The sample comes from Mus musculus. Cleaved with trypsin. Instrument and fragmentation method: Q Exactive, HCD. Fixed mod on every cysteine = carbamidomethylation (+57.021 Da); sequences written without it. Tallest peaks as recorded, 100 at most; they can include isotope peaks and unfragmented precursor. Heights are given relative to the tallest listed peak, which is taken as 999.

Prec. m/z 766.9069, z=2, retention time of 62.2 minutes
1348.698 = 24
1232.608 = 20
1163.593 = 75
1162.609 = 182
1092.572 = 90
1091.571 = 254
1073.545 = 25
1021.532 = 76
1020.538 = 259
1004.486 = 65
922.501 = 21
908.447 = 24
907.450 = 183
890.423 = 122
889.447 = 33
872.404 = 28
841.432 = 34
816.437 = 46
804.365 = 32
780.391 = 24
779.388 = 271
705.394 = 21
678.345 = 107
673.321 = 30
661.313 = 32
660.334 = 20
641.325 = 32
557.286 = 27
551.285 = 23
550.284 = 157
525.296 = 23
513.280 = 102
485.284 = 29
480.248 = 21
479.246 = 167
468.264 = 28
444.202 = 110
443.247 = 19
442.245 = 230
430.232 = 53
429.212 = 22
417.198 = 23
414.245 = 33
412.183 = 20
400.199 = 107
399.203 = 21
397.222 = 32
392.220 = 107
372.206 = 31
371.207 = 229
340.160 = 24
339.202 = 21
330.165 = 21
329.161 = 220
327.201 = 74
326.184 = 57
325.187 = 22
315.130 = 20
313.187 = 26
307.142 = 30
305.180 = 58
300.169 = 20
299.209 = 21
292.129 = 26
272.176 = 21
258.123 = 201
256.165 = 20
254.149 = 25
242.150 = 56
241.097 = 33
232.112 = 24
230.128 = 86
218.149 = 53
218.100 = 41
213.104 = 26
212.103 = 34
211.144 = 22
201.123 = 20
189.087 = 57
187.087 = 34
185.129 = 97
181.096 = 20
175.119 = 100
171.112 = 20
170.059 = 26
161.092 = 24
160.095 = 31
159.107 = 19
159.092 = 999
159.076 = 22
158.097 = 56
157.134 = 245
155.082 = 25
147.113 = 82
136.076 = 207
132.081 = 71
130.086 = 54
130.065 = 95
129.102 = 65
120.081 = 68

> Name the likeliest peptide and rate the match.
AIWAALQTQASSSAK
Match probability: 99%
Competing matches: none in contention

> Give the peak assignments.
129.10 (y1-18), 130.09 (y1-17), 147.11 (y1), 157.13 (a2), 159.08 (int. AS), 159.09 (imm. W), 160.10 (imm. W M+1), 185.13 (b2), 201.12 (y2-17), 218.15 (y2), 230.13 (int. WA-28), 242.15 (int. LQ), 256.17 (int. AAL), 258.12 (int. WA), 272.18 (int. IW-28), 300.17 (int. IW), 305.18 (y3), 313.19 (int. ALQ), 329.16 (int. WAA), 330.17 (int. WAA M+1), 371.21 (b3), 392.22 (y4), 429.21 (int. QTQA), 442.25 (b4), 443.25 (b4 M+1), 479.25 (y5), 480.25 (y5 M+1), 513.28 (b5), 550.28 (y6), 551.29 (y6 M+1), 660.33 (y7-18), 661.31 (y7-17), 678.35 (y7), 779.39 (y8), 780.39 (y8 M+1), 889.45 (y9-18), 890.42 (y9-17), 907.45 (y9), 908.45 (y9 M+1), 1020.54 (y10), 1021.53 (y10 M+1), 1073.55 (y11-18), 1091.57 (y11), 1092.57 (y11 M+1), 1162.61 (y12), 1348.70 (y13)

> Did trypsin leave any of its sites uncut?
It has none.

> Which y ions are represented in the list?
y1, y2, y3, y4, y5, y6, y7, y8, y9, y10, y11, y12 and y13.